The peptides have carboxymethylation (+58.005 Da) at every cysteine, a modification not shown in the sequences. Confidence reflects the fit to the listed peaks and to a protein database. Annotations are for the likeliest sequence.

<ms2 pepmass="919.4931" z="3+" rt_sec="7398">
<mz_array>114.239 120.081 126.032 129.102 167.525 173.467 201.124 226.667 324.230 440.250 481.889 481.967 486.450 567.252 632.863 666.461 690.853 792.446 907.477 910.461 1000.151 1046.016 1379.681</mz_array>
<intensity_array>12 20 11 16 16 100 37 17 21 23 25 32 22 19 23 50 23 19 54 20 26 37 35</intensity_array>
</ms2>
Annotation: [(129.102, "y1-H2O"), (324.230, "int(PLL)"), (666.461, "b6"), (792.446, "y8"), (907.477, "y9"), (1046.016, "y20++")]
Suggested sequence: KLTPLLPPPLTDM(ox)DSTLDSSTGSLLK (confidence 0.60) / anything else (confidence 0.40)
Neutral mass: 2755.457 Da

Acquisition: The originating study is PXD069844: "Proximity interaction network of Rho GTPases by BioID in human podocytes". Organism of origin: Homo sapiens. Doxycycline-induced BirA-Rho GTPase, 50 uM biotin 16 h, RIPA lysis, streptavidin pulldown, gel stacking band, trypsin digestion, nanoLC 3 h gradient, Orbitrap Fusion HCD, Mascot search. The protease used was trypsin. The instrument was Orbitrap Fusion.